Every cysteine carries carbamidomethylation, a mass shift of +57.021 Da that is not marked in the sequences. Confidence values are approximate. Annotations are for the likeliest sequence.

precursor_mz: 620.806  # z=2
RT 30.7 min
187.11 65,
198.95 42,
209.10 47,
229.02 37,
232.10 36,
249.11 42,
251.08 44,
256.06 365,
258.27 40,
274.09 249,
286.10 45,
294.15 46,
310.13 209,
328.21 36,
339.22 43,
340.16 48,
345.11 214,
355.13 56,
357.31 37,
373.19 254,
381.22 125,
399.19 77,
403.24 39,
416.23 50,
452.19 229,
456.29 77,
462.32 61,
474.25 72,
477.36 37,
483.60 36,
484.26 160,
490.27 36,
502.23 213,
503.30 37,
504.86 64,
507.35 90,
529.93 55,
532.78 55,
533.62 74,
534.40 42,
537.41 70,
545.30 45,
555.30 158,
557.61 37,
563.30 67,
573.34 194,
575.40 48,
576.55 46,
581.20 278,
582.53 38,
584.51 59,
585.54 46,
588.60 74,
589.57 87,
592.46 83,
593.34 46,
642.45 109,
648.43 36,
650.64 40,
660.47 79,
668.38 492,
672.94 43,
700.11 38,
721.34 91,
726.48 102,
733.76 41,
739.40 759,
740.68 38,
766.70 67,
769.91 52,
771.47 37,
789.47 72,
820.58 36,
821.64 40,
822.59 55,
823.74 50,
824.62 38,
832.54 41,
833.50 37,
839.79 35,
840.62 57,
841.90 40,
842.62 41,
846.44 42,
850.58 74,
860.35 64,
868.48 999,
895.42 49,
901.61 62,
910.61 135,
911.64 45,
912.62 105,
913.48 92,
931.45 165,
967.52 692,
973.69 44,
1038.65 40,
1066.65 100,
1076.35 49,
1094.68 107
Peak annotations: 256.06: b3-H2O; 274.09: b3; 310.13: y2; 355.13: b4-H2O; 373.19: b4; 381.22: y3; 452.19: y4; 474.25: a5; 484.26: b5-H2O; 502.23: b5; 503.30: b5 isotope; 545.30: a6; 555.30: b6-H2O; 563.30: y5-H2O; 573.34: b6; 581.20: y5; 660.47: b7; 668.38: y6; 721.34: y7-H2O; 739.40: y7; 789.47: b8; 860.35: b9; 868.48: y8; 931.45: b10; 967.52: y9; 1066.65: y10
First choice: SSVVEASEAAYK [firm]
Modifications: none
Molecular formula: C53H85N13O21
Calculated mass: 1239.5983 Da
Bond coverage: 9 of 11
Precursor neutral mass: 1239.597 Da

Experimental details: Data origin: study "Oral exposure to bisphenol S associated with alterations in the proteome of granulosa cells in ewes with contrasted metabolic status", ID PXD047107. Sample from Ovis aries. Protein digestion was performed with trypsin. What were the spectra measured on? LTQ Orbitrap Velos. MS2 resolution: low (0.5 m/z tolerance).